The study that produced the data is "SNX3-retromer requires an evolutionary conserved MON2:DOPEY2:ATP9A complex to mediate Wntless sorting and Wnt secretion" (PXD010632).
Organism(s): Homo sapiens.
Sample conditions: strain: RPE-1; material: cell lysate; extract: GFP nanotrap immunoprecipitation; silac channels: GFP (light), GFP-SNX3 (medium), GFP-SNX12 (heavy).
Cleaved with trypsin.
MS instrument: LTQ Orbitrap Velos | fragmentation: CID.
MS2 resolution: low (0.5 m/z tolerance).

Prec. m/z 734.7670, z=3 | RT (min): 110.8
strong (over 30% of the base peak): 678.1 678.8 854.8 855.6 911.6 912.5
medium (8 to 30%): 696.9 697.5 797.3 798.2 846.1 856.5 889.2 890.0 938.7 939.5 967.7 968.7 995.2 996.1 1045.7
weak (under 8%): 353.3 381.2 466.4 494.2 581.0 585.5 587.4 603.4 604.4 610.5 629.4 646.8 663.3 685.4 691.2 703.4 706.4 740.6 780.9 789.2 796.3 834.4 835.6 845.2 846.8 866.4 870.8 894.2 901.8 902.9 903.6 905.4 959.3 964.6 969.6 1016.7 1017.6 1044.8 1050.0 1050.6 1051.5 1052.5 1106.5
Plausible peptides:
1. IGPILDNSTLQSEVK(+4.03)PILEK(+4.03) (prob. 0.99)
Modified residues: a SILAC label on K15 and a SILAC label on K20 | Elemental formula: C98H160[2H]8N24O32 | Mass error: +1.5 ppm | Matched intensity: 38% | Bond coverage: 8 of 19 | Protein: Serine/threonine-protein phosphatase 2A 65 kDa regulatory subunit A alpha isoform (PPP2R1A, P30153) | Organism: Homo sapiens | Order not fixed by the main ion series: I1-G2, P3-I4, T9-Q11, S12-K15, P16-K20
Fragment assignments:
* 381.2 = b4
* 585.5 = y5-H2O
* 603.4 = y5
* 678.1 = y18+++
* 696.9 = y12++
* 706.4 = b7-NH3
* 740.6 = y13++
* 797.3 = y14++
* 846.1 = y15-H2O++
* 854.8 = y15++
* 911.6 = y16++ or b9
* 1016.7 = y18++
* 1050.6 = y9
* 1051.5 = y9 M+1